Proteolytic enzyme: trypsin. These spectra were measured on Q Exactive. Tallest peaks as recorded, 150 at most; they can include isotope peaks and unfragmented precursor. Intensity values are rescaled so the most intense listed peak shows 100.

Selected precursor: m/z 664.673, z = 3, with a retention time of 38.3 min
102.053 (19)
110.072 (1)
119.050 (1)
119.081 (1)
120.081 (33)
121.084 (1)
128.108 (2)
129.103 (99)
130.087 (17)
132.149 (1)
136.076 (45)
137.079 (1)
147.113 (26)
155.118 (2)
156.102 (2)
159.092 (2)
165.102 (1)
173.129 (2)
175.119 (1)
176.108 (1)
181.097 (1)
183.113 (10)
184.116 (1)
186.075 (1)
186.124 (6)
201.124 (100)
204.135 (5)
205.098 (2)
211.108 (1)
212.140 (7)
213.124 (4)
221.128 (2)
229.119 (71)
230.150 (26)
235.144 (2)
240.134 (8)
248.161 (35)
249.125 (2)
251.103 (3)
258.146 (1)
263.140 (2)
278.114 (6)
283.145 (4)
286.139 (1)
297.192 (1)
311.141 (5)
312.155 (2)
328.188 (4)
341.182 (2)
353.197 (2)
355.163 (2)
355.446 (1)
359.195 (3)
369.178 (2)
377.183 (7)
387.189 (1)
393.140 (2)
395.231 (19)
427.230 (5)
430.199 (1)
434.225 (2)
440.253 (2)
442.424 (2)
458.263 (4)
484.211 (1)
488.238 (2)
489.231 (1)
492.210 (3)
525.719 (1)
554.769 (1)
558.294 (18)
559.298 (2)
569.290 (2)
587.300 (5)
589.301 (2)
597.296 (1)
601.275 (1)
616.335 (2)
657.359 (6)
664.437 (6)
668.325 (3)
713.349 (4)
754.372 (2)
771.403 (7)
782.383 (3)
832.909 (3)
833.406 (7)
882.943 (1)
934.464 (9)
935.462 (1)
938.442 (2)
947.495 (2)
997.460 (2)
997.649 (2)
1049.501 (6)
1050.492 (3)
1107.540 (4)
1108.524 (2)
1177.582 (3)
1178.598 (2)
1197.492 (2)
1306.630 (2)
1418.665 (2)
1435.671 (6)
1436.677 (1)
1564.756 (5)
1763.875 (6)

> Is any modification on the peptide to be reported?
Modifications to report: none.

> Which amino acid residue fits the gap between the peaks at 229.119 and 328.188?
The step is 99.069; valine (V) has residue mass 99.068 and matches it.

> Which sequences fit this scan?
VEVTKEEKDYNVYFTK
Assignment confidence: confident

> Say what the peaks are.
102.053 immonium E | 120.081 immonium F | 121.084 immonium F iso1 | 129.103 y1-H2O | 130.087 y1-NH3 | 136.076 immonium Y | 137.079 immonium Y iso1 | 147.113 y1 | 201.124 a2 | 211.108 b2-H2O | 221.128 FT-CO internal | 229.119 b2 | 230.150 y2-H2O | 235.144 VY-CO internal | 240.134 KE-H2O internal | 248.161 y2 | 249.125 FT internal | 258.146 KE internal | 263.140 VY internal | 278.114 YN internal | 283.145 YF-CO internal | 311.141 YF internal | 328.188 b3 | 341.182 TKE-H2O internal | 359.195 TKE internal | 369.178 KEE-H2O internal | 377.183 YNV internal | 387.189 KEE internal | 393.140 DYN internal | 395.231 y3 | 458.263 EVTK internal | 488.238 TKEE internal | 492.210 DYNV internal | 558.294 y4 | 559.298 y4 iso1 | 589.301 y9(2+) | 657.359 y5 | 668.325 b11(2+) | 754.372 y6-NH3 | 771.403 y6 | 782.383 y12(2+) | 832.909 y13(2+) | 934.464 y7 | 935.462 y7 iso1 | 938.442 y15-NH3(2+) | 1049.501 y8 | 1177.582 y9 | 1306.630 y10 | 1418.665 y11-NH3 | 1435.671 y11 | 1436.677 y11 iso1 | 1763.875 y14

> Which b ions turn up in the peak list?
b2, b3 and b11.

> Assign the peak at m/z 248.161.
That's y2 at m/z 248.161, in other words the last 2 residues (TK), charge 1+.

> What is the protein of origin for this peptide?
Selenium metabolism protein YedF (yedF, A0A0B7GUF4, Treponema phagedenis), residues 54 to 69.